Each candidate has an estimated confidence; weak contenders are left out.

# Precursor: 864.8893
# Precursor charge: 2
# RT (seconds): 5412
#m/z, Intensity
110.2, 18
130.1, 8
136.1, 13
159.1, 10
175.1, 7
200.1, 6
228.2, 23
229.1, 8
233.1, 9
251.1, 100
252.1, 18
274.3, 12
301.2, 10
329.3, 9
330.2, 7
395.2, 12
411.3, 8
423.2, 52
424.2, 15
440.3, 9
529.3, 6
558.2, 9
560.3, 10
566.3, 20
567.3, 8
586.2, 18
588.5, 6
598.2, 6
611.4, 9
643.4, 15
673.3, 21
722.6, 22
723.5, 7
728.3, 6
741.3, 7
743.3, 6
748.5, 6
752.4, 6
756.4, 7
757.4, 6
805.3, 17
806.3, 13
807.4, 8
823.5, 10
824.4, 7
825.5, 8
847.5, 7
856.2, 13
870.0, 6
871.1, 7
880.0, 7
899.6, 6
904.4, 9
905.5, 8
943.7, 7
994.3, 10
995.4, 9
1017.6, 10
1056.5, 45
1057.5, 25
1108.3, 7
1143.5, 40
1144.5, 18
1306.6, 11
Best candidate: [+27.9949]-SGLHYSPMFDYEVR
Estimated probability: 0.50
Next best: S[+27.9949]GLHYSPMFDYEVR, 0.40
Too few site-determining ions to place the modification firmly.
Neutral mass: 1727.764 Da
Peak annotations (best match): immonium H = 110.2 | immonium Y = 136.1 | y1 = 175.1 | y2 = 274.3 | a4 = 395.2 | b4 = 423.2 | b4 13C = 424.2 | a5 = 558.2 | y4 = 566.3 | y4 13C = 567.3 | b5 = 586.2 | b6 = 673.3 | y11++ = 722.6 | b12++ = 728.3 | b7-H2O = 752.4 | parent-H2O++ = 856.2 | y8 = 1056.5 | y8 13C = 1057.5 | y9 = 1143.5 | y9 13C = 1144.5 | y10 = 1306.6

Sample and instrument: Enzymatic digestion was performed using trypsin. The mass spectrometer used was Orbitrap Fusion, with HCD as the fragmentation method. Fragment tolerance: 0.5 m/z.